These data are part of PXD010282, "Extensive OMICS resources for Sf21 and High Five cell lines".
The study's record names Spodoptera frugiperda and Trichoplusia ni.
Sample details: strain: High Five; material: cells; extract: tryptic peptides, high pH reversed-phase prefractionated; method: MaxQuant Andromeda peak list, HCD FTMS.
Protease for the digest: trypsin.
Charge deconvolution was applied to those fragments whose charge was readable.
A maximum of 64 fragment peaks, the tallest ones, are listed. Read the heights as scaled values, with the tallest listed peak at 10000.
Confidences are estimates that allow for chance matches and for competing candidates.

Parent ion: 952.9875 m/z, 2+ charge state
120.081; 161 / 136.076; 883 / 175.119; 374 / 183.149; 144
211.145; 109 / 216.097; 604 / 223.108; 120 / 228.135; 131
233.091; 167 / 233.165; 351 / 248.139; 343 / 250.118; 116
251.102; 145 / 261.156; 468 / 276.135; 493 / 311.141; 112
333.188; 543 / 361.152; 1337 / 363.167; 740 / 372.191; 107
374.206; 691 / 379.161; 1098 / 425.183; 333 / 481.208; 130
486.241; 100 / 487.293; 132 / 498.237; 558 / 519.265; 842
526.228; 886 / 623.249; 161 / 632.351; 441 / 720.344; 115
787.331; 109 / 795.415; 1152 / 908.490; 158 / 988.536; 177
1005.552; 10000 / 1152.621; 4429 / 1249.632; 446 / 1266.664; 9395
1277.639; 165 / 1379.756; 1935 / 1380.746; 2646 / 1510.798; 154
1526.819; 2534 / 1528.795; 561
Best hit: YSQFINFPIYLWASR
Posterior probability: 99%
Mods: none
Calculated mass: 1903.9621 Da
Mass error: -0.9 ppm
Share of listed intensity explained: 87%
Backbone bonds with an ion: 11 of 14
Precursor neutral mass: 1903.960 Da
Assignments:
120.081; 161 imm(F) / 136.076; 883 imm(Y) / 175.119; 374 y1 / 183.149; 144 internal PI-28
211.145; 109 internal PI / 216.097; 604 internal SQ / 223.108; 120 a2 / 228.135; 131 internal IN
233.091; 167 b2-18 / 233.165; 351 ? / 248.139; 343 internal QF-28 / 250.118; 116 ?
251.102; 145 b2 / 261.156; 468 ? / 276.135; 493 internal QF / 311.141; 112 ?
333.188; 543 y3 / 361.152; 1337 b3-18 / 363.167; 740 internal SQF / 372.191; 107 ?
374.206; 691 internal PIY / 379.161; 1098 b3 / 425.183; 333 ? / 481.208; 130 ?
486.241; 100 ? / 487.293; 132 internal PIYL / 498.237; 558 a4 / 519.265; 842 y4
526.228; 886 b4 / 623.249; 161 ? / 632.351; 441 y5 / 720.344; 115 ?
787.331; 109 ? / 795.415; 1152 y6 / 908.490; 158 ? / 988.536; 177 ?
1005.552; 10000 y8 / 1152.621; 4429 y9 / 1249.632; 446 y10-17 / 1266.664; 9395 y10
1277.639; 165 ? / 1379.756; 1935 y11 / 1380.746; 2646 ? / 1510.798; 154 ?
1526.819; 2534 y12 / 1528.795; 561 ?